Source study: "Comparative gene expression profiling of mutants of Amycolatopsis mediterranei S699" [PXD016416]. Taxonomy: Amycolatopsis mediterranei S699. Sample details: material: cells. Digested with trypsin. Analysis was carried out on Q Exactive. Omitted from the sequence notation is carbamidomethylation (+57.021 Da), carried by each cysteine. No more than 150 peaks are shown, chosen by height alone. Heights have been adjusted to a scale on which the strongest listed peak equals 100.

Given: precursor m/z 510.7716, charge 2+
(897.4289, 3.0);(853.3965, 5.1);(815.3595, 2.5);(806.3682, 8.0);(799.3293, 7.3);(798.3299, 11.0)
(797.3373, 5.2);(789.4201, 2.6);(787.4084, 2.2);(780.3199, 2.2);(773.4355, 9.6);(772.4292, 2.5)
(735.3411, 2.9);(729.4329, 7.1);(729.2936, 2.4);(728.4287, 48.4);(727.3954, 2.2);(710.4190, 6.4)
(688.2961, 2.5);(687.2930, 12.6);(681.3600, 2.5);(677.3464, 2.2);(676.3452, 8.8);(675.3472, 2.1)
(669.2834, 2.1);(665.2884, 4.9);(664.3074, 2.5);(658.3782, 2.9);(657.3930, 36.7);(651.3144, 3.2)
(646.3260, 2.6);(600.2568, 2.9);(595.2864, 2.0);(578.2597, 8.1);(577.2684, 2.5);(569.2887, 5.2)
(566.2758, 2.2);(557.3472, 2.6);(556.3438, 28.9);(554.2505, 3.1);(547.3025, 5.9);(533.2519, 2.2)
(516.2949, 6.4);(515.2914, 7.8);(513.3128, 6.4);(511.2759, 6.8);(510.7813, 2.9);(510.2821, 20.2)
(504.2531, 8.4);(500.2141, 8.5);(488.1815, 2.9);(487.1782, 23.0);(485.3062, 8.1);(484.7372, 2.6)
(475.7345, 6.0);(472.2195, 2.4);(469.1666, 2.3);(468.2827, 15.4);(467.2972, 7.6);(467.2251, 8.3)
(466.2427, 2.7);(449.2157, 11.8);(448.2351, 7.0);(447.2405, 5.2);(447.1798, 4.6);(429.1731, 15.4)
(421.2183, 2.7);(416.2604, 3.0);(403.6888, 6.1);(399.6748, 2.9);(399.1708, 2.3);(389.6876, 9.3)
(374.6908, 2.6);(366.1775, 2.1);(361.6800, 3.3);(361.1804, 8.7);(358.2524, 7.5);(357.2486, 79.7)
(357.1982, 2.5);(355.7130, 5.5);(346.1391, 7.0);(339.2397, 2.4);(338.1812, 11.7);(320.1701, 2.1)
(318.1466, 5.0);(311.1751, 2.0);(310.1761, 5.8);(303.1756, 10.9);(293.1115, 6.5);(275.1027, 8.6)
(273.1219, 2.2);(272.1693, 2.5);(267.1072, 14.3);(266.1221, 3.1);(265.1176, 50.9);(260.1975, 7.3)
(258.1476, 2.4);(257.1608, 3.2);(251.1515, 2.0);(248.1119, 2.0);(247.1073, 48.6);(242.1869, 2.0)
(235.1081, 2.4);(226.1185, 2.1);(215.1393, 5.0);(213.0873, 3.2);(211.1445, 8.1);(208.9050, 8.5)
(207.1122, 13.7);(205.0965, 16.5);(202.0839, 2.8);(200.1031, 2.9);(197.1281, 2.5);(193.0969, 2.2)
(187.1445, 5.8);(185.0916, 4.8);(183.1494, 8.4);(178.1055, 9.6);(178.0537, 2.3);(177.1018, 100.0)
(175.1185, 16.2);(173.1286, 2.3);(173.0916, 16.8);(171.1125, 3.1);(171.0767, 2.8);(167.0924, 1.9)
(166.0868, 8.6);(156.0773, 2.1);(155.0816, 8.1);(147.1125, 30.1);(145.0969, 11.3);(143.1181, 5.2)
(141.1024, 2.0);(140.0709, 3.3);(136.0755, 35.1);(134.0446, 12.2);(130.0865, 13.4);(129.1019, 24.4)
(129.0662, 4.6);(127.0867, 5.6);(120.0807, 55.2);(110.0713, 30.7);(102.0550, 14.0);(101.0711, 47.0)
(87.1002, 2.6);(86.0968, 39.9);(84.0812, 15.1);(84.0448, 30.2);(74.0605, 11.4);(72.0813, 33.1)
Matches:
1. EYATAQPLK	very strong
Mods: none | Formula: C46H73N11O15 | Theoretical neutral mass: 1019.5288 Da | Explained intensity: 40% | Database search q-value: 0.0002 | Organism: Amycolatopsis mediterranei | Stretches of unproven order: E1-Y2
Annotation:
74.0605  imm. T
84.0448  imm. E-H2O
84.0812  imm. K-NH3
86.0968  imm. L/I
87.1002  imm. L/I isotope
101.0711  imm. Q
102.0550  a1
129.1019  y1-H2O
130.0865  y1-NH3
136.0755  imm. Y
147.1125  y1
242.1869  y2-H2O
260.1975  y2
265.1176  a2
266.1221  a2 isotope
275.1027  b2-H2O
293.1115  b2
339.2397  y3-H2O
346.1391  b3-H2O
355.7130  y7-H2O++
357.2486  y3
358.2524  y3 isotope
467.2972  y4-H2O
468.2827  y4-NH3
485.3062  y4
556.3438  y5
557.3472  y5 isotope
657.3930  y6
710.4190  y7-H2O
728.4287  y7
729.4329  y7 isotope